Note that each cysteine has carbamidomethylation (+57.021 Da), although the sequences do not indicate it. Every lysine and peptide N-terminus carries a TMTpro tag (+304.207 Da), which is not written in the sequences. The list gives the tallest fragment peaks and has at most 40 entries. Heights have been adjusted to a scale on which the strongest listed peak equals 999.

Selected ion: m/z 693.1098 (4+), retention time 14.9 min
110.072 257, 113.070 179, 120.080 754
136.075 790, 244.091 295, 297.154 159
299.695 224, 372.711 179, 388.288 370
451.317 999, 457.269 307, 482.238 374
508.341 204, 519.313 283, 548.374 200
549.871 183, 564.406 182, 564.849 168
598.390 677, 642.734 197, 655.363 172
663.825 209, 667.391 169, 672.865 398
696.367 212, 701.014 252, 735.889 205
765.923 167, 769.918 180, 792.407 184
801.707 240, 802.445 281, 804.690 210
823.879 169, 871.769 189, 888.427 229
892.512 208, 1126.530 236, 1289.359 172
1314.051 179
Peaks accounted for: F immonium (120.08), Y immonium (136.08), internal NE (244.09), y2^2 (299.70), y1 (451.32), b2 (519.31), y2 (598.39), y10^2 (765.92), b5 (792.41), b6-H2O (888.43), b8 (1126.53)
Peptide matches:
1. VDTDGNGYISFNELNDLFK: probable
Monoisotopic mass: 2768.4154 Da; Mass error: -1.9 ppm; Matched intensity: 43%; Bond coverage: 6 of 18; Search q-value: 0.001; Organism: Homo sapiens

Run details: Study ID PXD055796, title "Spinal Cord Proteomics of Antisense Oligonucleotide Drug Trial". The analysed material came from Homo sapiens. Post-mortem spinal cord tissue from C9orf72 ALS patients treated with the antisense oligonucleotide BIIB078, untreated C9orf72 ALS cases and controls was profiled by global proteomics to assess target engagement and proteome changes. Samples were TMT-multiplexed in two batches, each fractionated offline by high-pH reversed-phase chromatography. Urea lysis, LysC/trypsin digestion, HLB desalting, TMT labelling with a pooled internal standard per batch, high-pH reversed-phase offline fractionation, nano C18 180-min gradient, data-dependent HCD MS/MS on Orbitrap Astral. Experimental condition: run type: fraction series; material: spinal cord tissue; extract: high-pH reversed-phase peptide fraction; fraction: 86. The proteins were cleaved with trypsin. MS2 spectra: HCD, acquired on Orbitrap Astral.